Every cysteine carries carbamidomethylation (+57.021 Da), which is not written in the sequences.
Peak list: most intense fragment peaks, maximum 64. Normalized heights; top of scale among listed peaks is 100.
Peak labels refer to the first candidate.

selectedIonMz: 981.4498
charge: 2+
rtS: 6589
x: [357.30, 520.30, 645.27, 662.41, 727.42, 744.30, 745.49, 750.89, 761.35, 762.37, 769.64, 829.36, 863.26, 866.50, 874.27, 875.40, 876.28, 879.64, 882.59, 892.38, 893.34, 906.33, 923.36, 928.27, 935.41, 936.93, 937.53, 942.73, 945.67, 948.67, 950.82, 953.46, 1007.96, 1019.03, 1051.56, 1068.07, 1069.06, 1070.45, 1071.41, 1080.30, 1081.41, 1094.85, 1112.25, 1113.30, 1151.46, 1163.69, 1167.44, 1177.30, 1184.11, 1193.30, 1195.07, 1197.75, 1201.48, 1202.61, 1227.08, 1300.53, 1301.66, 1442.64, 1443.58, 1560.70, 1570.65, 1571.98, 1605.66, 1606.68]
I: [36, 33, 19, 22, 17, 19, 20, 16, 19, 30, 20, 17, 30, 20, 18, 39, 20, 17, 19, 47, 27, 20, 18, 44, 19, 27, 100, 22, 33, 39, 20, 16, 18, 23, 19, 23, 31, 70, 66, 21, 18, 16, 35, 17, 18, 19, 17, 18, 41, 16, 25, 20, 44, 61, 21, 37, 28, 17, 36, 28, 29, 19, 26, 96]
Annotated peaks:
357.30: y4
520.30: y5
645.27: b6-NH3
662.41: b6
744.30: b7-NH3
761.35: b7
875.40: b8-NH3
876.28: b8-NH3 13C
892.38: b8
893.34: b8 13C
1070.45: y11
1201.48: y12
1300.53: y13
1301.66: y13 13C
1442.64: b14
1570.65: y16
1605.66: b15
First choice: DLYGNVVMSGGTTM(+15.99)YPGIA, probability 0.90
Mods: oxidation on M14
Calculated mass: 1960.8911 Da
Error: -3.1 ppm
Intensity explained: 29%
Bonds covered: 6 of 18
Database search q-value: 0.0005
Protein match: Actin (act1, P10989)
Organism: Schizosaccharomyces pombe
Residues the ladder does not order: D1-Y3, G4-V6, S9-M14, P16-A19

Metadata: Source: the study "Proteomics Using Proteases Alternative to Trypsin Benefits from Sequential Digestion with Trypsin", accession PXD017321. The biological material was derived from Schizosaccharomyces pombe OY26. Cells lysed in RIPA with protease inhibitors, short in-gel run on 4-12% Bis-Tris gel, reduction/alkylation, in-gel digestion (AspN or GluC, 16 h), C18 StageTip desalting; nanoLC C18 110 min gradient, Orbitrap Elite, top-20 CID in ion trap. Conditions of this sample: strain: oy26; material: whole cell lysate; extract: in-gel digest with AspN. Enzyme: Asp-N. These are CID spectra acquired on LTQ Orbitrap Elite. Expect fragment mass errors of up to 0.5 m/z.